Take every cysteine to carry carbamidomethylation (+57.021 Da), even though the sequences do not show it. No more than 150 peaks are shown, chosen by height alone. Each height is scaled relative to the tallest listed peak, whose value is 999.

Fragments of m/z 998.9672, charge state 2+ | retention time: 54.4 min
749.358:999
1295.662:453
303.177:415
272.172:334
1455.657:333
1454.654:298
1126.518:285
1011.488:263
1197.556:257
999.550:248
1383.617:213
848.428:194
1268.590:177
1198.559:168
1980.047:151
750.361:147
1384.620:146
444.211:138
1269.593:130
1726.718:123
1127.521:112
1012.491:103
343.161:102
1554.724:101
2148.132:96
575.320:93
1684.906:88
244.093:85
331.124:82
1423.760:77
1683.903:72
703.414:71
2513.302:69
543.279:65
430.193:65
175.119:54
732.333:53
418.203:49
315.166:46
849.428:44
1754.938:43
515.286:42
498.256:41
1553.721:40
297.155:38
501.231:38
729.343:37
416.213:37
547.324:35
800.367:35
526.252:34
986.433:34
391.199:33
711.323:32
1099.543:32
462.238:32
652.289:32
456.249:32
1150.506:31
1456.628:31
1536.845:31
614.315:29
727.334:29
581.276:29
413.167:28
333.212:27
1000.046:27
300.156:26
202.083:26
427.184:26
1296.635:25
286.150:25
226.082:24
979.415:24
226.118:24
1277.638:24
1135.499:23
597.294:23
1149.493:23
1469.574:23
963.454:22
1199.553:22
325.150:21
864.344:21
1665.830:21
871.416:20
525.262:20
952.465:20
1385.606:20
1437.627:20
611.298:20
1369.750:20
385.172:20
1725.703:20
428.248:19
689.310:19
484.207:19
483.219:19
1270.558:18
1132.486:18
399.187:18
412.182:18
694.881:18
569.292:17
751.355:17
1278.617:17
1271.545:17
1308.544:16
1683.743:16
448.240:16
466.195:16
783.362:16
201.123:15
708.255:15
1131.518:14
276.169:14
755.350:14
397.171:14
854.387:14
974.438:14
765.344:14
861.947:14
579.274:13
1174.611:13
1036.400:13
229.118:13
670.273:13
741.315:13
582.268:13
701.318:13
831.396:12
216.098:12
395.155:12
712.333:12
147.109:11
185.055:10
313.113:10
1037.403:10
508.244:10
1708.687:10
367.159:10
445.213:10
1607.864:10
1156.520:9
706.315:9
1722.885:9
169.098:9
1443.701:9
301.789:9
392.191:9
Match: LSNEVADAADYVPAYDQR, 99%
Modifications: none | Share of listed intensity explained: 61% | Bond coverage: 14 of 17 | Species: Sordaria macrospora | Observed mass: 1995.920 Da | Stretches of unproven order: L1-S2, P13-Y15
Assignments:
* 169.10 = internal PA
* 175.12 = y1
* 201.12 = b2
* 202.08 = internal SN
* 216.10 = internal NE-CO
* 226.08 = internal NE-H2O
* 229.12 = internal EV
* 244.09 = internal NE
* 286.15 = y2-NH3
* 297.16 = b3-H2O
* 300.16 = internal EVA
* 303.18 = y2
* 313.11 = internal SNE-H2O
* 315.17 = b3
* 325.15 = internal NEV-H2O
* 331.12 = internal SNE
* 343.16 = internal NEV
* 416.21 = a4
* 418.20 = y3
* 427.18 = b4-NH3
* 430.19 = internal SNEV
* 444.21 = b4
* 445.21 = b4 M+1
* 525.26 = b5-H2O
* 526.25 = b5-NH3
* 543.28 = b5
* 597.29 = b6-NH3
* 614.32 = b6
* 711.32 = b7-H2O
* 712.33 = b7-H2O M+1
* 729.34 = b7
* 732.33 = y6-NH3
* 749.36 = y6
* 750.36 = y6 M+1
* 831.40 = y7-NH3
* 848.43 = y7
* 849.43 = y7 M+1
* 854.39 = b9-NH3
* 871.42 = b9
* 986.43 = b10
* 1011.49 = y8
* 1012.49 = y8 M+1
* 1126.52 = y9
* 1127.52 = y9 M+1
* 1132.49 = b11-NH3
* 1197.56 = y10
* 1198.56 = y10 M+1
* 1199.55 = y10 M+2
* 1268.59 = y11
* 1269.59 = y11 M+1
* 1383.62 = y12
* 1384.62 = y12 M+1
* 1437.63 = y13-NH3
* 1454.65 = y13
* 1455.66 = y13 M+1
* 1553.72 = y14

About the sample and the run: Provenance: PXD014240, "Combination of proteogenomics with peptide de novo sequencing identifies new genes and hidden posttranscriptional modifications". Taxon: Sordaria macrospora. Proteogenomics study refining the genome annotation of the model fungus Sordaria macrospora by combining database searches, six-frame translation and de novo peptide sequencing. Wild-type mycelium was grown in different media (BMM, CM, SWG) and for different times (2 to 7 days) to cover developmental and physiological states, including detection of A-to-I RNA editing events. Recorded for this sample: strain: R19027 (wild type); genotype: wild type; genome: PRJNA391581; material: mycelium; time: 7 days; medium: BMM liquid medium; method: trypsin digestion, pH 8. Proteins were cut into peptides with trypsin.